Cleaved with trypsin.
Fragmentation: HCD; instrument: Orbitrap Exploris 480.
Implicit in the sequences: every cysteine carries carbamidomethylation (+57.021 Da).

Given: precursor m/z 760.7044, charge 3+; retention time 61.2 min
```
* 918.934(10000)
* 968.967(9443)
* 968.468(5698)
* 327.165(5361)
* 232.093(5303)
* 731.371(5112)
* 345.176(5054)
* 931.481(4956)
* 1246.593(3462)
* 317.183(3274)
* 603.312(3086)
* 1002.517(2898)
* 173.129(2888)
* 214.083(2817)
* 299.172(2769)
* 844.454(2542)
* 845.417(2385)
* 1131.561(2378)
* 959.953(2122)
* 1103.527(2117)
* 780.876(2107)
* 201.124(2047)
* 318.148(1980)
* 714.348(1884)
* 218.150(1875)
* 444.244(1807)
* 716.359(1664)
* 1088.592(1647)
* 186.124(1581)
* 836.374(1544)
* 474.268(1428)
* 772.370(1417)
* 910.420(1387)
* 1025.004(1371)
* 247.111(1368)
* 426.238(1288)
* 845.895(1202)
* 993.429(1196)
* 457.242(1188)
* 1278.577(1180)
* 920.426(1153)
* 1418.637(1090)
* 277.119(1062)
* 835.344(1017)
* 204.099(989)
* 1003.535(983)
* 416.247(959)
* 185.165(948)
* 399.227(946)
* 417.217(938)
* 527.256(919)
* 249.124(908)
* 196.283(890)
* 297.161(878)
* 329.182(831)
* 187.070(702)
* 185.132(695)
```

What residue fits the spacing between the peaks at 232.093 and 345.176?
The spacing of 113.083 matches leucine or isoleucine (L/I), whose residue mass is 113.084.

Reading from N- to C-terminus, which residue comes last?
That is lysine (K).

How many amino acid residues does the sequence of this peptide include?
21 residues long.

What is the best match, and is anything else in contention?
SGSIVFEEGKDEASLQEQQAK (confidence 0.99)

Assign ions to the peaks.
GK internal 186.124 | EG internal 187.070 | y2-17 201.124 | a3 204.099 | b3-18 214.083 | y2 218.150 | b3 232.093 | FE-28 internal 249.124 | FE internal 277.119 | a4 317.183 | b4-18 327.165 | y3-17 329.182 | b4 345.176 | a5 416.247 | b5-18 426.238 | b5 444.244 | y4-17 457.242 | y4 474.268 | y5 603.312 | y6-17 714.348 | y13^2 716.359 | y6 731.371 | y14-17^2 772.370 | y14^2 780.876 | y7 844.454 | y16-17^2 910.420 | y16^2 918.934 | y8 931.481 | y17-17^2 959.953 | y17^2 968.468 | y17^2 iso1 968.967 | y9 1002.517 | y18^2 1025.004 | y10 1131.561 | y11 1246.593 | b12 1278.577 | b14-18 1418.637

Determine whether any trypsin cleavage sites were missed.
1 (after K10).

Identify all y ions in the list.
y2, y4, y5, y6, y7, y8, y9, y10, y11, y13, y14, y16, y17 and y18.

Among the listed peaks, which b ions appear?
b3, b4, b5 and b12.

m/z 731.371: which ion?
m/z 731.371, ion y6, the last 6 residues (QEQQAK), charge 1+.